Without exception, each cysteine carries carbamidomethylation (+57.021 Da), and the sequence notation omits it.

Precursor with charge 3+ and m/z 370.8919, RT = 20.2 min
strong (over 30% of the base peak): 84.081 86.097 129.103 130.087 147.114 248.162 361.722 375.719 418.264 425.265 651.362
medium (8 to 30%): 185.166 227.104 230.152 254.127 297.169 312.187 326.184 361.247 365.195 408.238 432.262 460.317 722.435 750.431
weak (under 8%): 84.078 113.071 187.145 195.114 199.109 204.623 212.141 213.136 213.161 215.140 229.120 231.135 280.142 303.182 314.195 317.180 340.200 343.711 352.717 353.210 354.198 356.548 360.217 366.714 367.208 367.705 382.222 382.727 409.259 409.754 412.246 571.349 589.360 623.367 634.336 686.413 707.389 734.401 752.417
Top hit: (+26)-NRKPEVITK
Conf.: 85%
Modifications: an acetaldehyde adduct on the N-terminus; Intensity explained: 72%; Bond coverage: 7 of 8; Residues whose order the peaks leave open: N1-R2
Peak labels: y1-H2O (129.103) | immonium K-NH3 (84.081) | y1-NH3 (130.087) | immonium L/I (86.097) | y2 (248.162) | y1 (147.114) | b6^2+ (375.719) | b5 (651.362) | b3 (425.265) | b6 (750.431) | y3 (361.247) | b5^2+ (326.184) | int. PE (227.104) | y2-H2O (230.152) | b2 (297.169) | y4 (460.317) | int. VI-CO (185.166) | b7^2+ (432.262) | a6 (722.435) | b3-NH3 (408.238) | y5 (589.360) | int. IT (215.140) | b5-NH3 (634.336) | b5-H2O^2+ (317.180) | int. PE-CO (199.109) | y6^2+ (343.711) | a1 (113.071) | y6 (686.413) | a5 (623.367) | int. VI (213.161) | b6-NH3^2+ (367.208) | int. IT-CO (187.145) | b2-NH3 (280.142) | int. EV (229.120) | b3^2+ (213.136) | y2-NH3 (231.135) | b3-NH3^2+ (204.623) | y5-H2O (571.349) | b6-H2O^2+ (366.714)

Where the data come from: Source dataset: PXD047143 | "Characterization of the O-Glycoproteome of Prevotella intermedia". The origin of the sample is Prevotella intermedia ATCC 25611 = DSM 20706. Conditions of this sample: strain: ATCC 25611. Proteolytic enzyme: trypsin. The instrument was Orbitrap Fusion Lumos.